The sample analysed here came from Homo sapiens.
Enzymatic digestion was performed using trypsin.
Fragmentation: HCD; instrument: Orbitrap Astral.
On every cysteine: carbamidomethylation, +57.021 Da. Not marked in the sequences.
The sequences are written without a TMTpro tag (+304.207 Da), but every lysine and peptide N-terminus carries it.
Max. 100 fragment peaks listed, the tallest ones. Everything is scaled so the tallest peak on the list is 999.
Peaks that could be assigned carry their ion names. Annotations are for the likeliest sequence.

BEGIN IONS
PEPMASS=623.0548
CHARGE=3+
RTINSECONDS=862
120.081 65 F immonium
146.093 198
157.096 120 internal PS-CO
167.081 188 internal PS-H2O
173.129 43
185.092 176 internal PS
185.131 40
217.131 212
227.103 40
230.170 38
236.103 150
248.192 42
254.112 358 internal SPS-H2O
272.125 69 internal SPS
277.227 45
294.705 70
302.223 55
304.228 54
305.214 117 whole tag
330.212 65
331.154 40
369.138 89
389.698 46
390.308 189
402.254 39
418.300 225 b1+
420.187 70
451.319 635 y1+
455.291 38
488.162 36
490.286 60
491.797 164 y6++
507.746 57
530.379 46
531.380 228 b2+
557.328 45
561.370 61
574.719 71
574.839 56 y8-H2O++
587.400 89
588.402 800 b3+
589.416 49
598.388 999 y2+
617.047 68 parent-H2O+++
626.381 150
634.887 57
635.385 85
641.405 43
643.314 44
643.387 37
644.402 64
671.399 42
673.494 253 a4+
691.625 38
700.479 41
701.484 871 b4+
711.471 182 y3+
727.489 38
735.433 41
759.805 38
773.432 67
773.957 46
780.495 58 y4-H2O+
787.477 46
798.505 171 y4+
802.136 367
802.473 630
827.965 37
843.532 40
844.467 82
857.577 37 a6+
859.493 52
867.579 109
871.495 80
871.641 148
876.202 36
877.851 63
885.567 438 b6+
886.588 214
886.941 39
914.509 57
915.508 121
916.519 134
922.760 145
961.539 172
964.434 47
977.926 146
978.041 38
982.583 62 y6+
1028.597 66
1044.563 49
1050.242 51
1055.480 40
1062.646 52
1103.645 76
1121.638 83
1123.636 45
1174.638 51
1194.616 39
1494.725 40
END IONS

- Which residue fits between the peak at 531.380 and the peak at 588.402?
  The two peaks differ by 57.022; this matches glycine (G), residue mass 57.021.

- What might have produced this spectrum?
  IIGIPSPSSLFK, 0.99

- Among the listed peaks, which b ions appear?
  b1, b2, b3, b4 and b6.

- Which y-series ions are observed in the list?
  y1, y2, y3, y4 and y6.